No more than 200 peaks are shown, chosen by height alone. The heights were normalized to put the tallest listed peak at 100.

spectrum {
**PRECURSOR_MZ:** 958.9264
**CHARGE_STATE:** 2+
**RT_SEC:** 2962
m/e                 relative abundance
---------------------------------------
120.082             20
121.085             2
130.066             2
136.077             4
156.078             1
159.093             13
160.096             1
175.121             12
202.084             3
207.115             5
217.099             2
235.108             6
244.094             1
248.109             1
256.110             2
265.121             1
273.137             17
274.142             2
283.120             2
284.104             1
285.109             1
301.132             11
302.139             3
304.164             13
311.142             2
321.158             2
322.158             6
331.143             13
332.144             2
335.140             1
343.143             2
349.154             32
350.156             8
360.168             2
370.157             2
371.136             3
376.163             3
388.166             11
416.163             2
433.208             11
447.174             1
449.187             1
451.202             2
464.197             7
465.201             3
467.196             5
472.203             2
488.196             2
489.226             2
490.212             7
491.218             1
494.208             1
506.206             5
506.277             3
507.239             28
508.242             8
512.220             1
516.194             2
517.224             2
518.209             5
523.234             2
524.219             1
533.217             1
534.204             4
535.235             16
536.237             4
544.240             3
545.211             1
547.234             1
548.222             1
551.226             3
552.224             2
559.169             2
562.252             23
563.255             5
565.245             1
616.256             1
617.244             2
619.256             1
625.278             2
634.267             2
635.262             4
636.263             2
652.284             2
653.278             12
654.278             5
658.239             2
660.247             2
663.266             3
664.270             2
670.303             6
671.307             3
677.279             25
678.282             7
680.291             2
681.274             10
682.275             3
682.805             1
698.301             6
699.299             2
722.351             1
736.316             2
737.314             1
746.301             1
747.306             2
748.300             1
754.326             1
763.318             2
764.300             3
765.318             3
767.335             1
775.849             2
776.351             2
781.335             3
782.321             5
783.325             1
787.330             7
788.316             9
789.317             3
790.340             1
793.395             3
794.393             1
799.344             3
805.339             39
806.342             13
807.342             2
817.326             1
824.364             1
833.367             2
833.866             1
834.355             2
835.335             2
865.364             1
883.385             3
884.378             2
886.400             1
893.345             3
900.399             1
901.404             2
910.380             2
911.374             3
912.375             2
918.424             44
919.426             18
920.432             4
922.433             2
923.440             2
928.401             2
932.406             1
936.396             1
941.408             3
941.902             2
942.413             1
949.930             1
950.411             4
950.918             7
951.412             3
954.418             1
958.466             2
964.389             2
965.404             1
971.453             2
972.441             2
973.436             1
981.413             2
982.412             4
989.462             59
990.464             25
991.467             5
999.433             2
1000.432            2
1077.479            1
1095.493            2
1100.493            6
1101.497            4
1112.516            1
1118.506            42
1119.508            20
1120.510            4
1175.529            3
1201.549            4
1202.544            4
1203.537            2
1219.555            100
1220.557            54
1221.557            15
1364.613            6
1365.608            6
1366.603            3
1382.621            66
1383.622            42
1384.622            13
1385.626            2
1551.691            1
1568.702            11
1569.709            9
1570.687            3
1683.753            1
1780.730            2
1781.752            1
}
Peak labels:
y1 175.12
y2 304.16
y3 433.21
y4 562.25
y5 677.28
y6 805.34
y7 918.42
y8 989.46
y9 1118.51
y10 1219.56
y11 1382.62
y12 1568.70
b2 235.11
b3 349.15
b4 535.24
b5 698.30
b6 799.34
b8 999.43
b9 1112.52
y4-H2O 544.24
y5-NH3 660.25
y6-H2O 787.33
y6-NH3 788.32
y7-NH3 901.40
y7-NH3++ 451.20
y8-H2O 971.45
y8-NH3 972.44
y9-H2O 1100.49
y10-H2O 1201.55
y11-H2O 1364.61
y11-H2O++ 682.81
y12-H2O++ 775.85
y13-NH3++ 833.37
b2-H2O 217.10
b3-H2O 331.14
b4-H2O 517.22
b4-NH3 518.21
b5-H2O 680.29
b5-NH3 681.27
b6-H2O 781.34
b6-NH3 782.32
b7-H2O 910.38
b8-H2O 981.41
b9-NH3 1095.49
a2 207.12
a3 321.16
a4 507.24
a5 670.30
p-H2O++ 949.93
p-NH3++ 950.41
int(SN) 202.08
int(QD) 244.09
int(YT) 265.12
int(NW-CO) 273.14
int(NW) 301.13
int(TEA) 302.14
int(WY-CO) 322.16
int(WY) 350.16
int(SNW-H2O) 370.16
int(SNW) 388.17
int(NWY) 464.20
int(YTEA) 465.20
int(SNWY) 551.23
int(NWYT) 565.25
imm F 120.08
imm Y 136.08
imm W 159.09
imm F iso1 121.09
imm W iso1 160.10
int(NW-CO) iso1 274.14
b3-H2O iso1 332.14
a4 iso1 508.24
b4 iso1 536.24
int(SNWY) iso1 552.22
y4 iso1 563.26
a5 iso1 671.31
y5 iso1 678.28
b5-NH3 iso1 682.28
b5 iso1 699.30
y12-H2O++ iso1 776.35
b6-NH3 iso1 783.33
y6-NH3 iso1 789.32
y6 iso1 806.34
y6 iso2 807.34
y13-NH3++ iso1 833.87
y7 iso1 919.43
y7 iso2 920.43
p-NH3++ iso1 950.92
p-NH3++ iso2 951.41
y8 iso1 990.46
y8 iso2 991.47
b8 iso1 1000.43
y9-H2O iso1 1101.50
y9 iso1 1119.51
y9 iso2 1120.51
y10-H2O iso1 1202.54
y10-H2O iso2 1203.54
y10 iso1 1220.56
y10 iso2 1221.56
y11-H2O iso1 1365.61
y11-H2O iso2 1366.60
y11 iso1 1383.62
y11 iso2 1384.62
y11 iso3 1385.63
y12 iso1 1569.71
Proposed peptide: FSNWYTEALQDEEER
Estimated confidence: confident
Modified residues: none | Molecular formula: C84H117N21O31 | Calculated mass: 1915.8224 Da | Explained intensity: 84% | Cleavages seen: 13 of 14 | From protein: Melanoma-associated antigen B10 (MAGEB10, Q96LZ2) | Protein positions: 303-317 | Species: Homo sapiens | Residues the ladder does not order: F1-S2

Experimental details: The specimen is from Homo sapiens. Fragmentation type: HCD.